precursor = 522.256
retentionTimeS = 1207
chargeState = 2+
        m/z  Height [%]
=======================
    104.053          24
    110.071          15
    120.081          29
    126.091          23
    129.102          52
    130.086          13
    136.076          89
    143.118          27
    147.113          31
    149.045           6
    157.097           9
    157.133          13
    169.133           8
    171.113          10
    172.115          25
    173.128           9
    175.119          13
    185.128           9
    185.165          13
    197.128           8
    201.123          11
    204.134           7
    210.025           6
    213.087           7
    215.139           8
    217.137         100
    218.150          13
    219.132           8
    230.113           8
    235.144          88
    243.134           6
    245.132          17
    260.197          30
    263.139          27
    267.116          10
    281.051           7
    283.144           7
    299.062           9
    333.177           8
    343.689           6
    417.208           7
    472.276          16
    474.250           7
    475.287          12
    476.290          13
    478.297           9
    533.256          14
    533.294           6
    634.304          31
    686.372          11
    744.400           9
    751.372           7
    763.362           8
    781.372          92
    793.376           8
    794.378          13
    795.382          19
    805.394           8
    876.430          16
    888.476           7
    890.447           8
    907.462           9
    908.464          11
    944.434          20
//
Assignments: imm. F 120.08 | y1-18 129.10 | y1-17 130.09 | imm. Y 136.08 | y1 147.11 | y2-17 201.12 | y2 218.15 | a2 235.14 | b2-18 245.13 | b2 263.14 | y3 333.18 | y5 533.26 | y6 634.30 | y7-18 763.36 | y7 781.37 | y8 944.43
What it could be:
1) VYFTAEDAK 99%
Modifications: none
Theoretical neutral mass: 1042.4971 Da
Explained intensity: 46%
Bond coverage: 7 of 8
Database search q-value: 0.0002
Observed mass: 1042.497 Da

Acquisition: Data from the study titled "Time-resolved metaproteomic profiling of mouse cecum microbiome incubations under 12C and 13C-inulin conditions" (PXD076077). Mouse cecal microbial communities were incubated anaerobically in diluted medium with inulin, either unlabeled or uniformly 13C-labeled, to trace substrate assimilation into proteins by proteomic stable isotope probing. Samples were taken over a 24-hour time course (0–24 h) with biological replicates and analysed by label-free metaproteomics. Protease used: trypsin. Mass spectrometer: Orbitrap Fusion. Fragmentation method: HCD.